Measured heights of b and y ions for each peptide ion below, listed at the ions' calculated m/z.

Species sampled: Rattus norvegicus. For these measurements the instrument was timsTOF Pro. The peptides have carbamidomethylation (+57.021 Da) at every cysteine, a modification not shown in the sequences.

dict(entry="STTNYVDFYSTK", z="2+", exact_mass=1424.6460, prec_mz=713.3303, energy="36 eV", mass_to_charge=[248.160,335.193,404.178,498.256,567.241,645.324,666.309,760.351,859.420,928.405,1022.483,1091.468,1136.526,1237.573], abundance=[93,45,89,70,68,63,10,78,50,40,20,47,100,53], annotation=["y2","y3","b4","y4","b5","y5","b6","y6","y7","b8","y8","b9","y9","y10"])

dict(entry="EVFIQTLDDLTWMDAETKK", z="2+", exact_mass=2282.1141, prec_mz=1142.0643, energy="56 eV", mass_to_charge=[229.118,275.208,376.187,376.255,489.271,505.298,576.335,617.329,691.362,718.377,822.403,831.461,1008.482,1109.530,1222.614,1337.641,1452.667,1565.752,1666.799], abundance=[63,93,70,34,52,64,18,90,100,97,49,22,41,10,58,38,25,20,59], annotation=["b2","y2","b3","y3","b4","y4","y5","b5","y6","b6","y7","b7","y8","y9","y10","y11","y12","y13","y14"])

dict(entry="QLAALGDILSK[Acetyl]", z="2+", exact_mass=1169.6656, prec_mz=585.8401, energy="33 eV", mass_to_charge=[242.150,276.155,389.239,502.324,554.330,617.350,674.372,782.441,787.456,858.493,929.530], abundance=[62,29,34,48,43,100,35,18,64,90,46], annotation=["b2","y2","y3","y4","b6","y5","y6","b8","y7","y8","y9"])

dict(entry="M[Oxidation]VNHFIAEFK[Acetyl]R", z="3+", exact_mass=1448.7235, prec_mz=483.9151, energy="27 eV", mass_to_charge=[246.650,323.144,345.224,361.154,415.205,492.293,498.213,545.296,553.260,602.317,621.336,645.281,651.851,692.373,758.365,805.457,829.403,952.525,1089.584], abundance=[30,21,25,4,23,48,23,20,25,14,16,17,16,100,11,28,13,16,16], annotation=["y3(2+)","b5(2+)","y2","b3","b7(2+)","y3","b4","y8(2+)","b9(2+)","y9(2+)","y4","b5","y10(2+)","y5","b6","y6","b7","y7","y8"])

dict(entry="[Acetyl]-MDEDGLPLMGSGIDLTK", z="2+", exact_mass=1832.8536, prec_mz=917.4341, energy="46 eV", mass_to_charge=[289.085,361.245,418.128,476.271,533.155,589.356,590.176,646.377,703.260,733.409,790.430,800.313,913.397,921.471,1034.555,1131.608,1301.713], abundance=[48,96,49,19,56,17,74,29,41,34,41,47,14,68,29,100,38], annotation=["b2","y3","b3","y4","b4","y5","b5","y6","b6","y7","y8","b7","b8","y9","y10","y11","y13"])

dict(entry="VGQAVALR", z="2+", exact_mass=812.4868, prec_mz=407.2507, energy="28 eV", mass_to_charge=[356.193,359.240,458.309,529.346,639.382,657.404,714.426], abundance=[20,41,92,98,59,70,100], annotation=["b4","y3","y4","y5","b7","y6","y7"])

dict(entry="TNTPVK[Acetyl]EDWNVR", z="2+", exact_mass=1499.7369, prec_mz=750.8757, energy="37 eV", mass_to_charge=[216.098,317.146,388.230,414.198,513.267,574.310,683.372,689.337,812.415,818.379,927.442,988.485,1087.553,1184.606,1285.654,1326.632], abundance=[53,100,47,41,30,55,36,39,40,66,37,41,37,77,25,12], annotation=["b2","b3","y3","b4","b5","y4","b6","y5","b7","y6","b8","y7","y8","y9","y10","b11"])

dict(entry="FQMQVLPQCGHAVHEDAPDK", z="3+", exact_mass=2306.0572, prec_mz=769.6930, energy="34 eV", mass_to_charge=[276.134,359.193,407.175,430.230,535.233,545.257,634.302,674.299,747.386,748.860,780.847,837.389,886.923,910.427,950.952,981.464,1016.472], abundance=[56,40,72,41,31,52,40,36,28,41,87,64,100,15,60,22,91], annotation=["b2","y3","b3","y4","b4","y5","b5","y6","b6","b13(2+)","y14(2+)","y15(2+)","y16(2+)","y8","y17(2+)","y9","y18(2+)"])

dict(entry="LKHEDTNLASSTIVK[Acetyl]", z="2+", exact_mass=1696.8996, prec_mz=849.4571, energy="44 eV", mass_to_charge=[623.315,676.388,951.489,1022.527,1075.599,1109.559,1190.626,1319.669], abundance=[78,57,53,43,28,28,100,42], annotation=["b5","y6","b8","b9","y10","b10","y11","y12"])

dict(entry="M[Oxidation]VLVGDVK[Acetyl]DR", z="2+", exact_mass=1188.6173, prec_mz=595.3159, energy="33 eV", mass_to_charge=[247.111,360.195,459.264,460.251,516.285,559.320,631.312,674.347,731.368,830.437,900.486,943.521,1015.513], abundance=[64,55,56,19,15,15,36,12,63,100,16,47,19], annotation=["b2","b3","b4","y3","b5","y4","b6","y5","y6","y7","b8","y8","b9"])

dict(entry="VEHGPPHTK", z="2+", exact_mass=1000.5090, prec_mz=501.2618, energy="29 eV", mass_to_charge=[248.160,366.177,385.219,423.199,482.272,579.325,636.346,754.363,773.405], abundance=[70,100,29,48,49,72,79,49,9], annotation=["y2","b3","y3","b4","y4","y5","y6","b7","y7"])

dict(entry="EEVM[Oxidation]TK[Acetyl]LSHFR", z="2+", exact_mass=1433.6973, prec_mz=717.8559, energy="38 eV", mass_to_charge=[259.092,322.187,358.161,459.246,505.196,546.278,606.244,659.362,776.349,829.468,930.516,1077.551,1176.619], abundance=[9,76,68,32,58,89,35,92,64,100,90,73,21], annotation=["b2","y2","b3","y3","b4","y4","b5","y5","b6","y6","y7","y8","y9"])